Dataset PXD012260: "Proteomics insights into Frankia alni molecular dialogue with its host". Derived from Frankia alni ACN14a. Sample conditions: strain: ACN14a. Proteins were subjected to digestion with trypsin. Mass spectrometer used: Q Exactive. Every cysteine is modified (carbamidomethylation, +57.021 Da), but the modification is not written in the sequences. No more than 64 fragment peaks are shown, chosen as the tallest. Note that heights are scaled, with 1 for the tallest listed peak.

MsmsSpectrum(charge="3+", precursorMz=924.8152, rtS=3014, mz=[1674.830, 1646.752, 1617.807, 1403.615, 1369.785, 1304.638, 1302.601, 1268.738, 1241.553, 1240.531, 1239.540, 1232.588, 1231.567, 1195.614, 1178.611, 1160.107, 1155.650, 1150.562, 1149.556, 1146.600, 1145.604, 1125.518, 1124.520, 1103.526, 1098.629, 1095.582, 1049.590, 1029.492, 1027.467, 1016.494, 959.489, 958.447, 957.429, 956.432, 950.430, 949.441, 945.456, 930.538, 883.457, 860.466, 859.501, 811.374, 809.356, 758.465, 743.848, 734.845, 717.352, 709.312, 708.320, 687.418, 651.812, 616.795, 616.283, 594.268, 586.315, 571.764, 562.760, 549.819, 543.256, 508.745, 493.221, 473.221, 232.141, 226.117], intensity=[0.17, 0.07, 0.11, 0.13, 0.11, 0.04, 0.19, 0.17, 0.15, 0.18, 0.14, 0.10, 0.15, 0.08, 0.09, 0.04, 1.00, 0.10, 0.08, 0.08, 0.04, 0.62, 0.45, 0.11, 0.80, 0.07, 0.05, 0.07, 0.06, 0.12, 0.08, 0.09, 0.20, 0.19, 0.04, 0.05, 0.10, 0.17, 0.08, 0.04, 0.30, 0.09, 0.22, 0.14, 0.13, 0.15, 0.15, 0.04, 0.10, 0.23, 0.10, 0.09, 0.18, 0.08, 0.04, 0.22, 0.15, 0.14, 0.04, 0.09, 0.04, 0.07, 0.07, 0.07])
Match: RVQAMMGGGGASGAATTLGPAATAGTALLGR (secure)
PTMs: none; Molecular formula: C114H198N38O38S2; Precursor error: +2.4 ppm; Matched intensity: 55%; Backbone bonds with an ion: 16 of 30; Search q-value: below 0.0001; Precursor neutral mass: 2771.424 Da; Order not shown by the fragments: R1-M5, G13-A14, P20-A21, G25-L29, G30-R31
Fragment assignments: 232.141 y2, 473.221 b10 2+, 508.745 b11 2+, 543.256 b12-H2O 2+, 549.819 y12 2+, 571.764 b13-H2O 2+, 586.315 b5, 616.283 b14 2+, 651.812 b15 2+, 687.418 y7, 717.352 b6, 743.848 b17-H2O 2+, 758.465 y8, 859.501 y9, 930.538 y10, 945.456 b10, 1016.494 b11, 1098.629 y12, 1103.526 b12, 1149.556 b27-NH3 2+, 1150.562 y27-H2O 2+, 1155.650 y13, 1231.567 b14, 1268.738 y14, 1302.601 b15, 1369.785 y15, 1617.807 b18, 1674.830 b19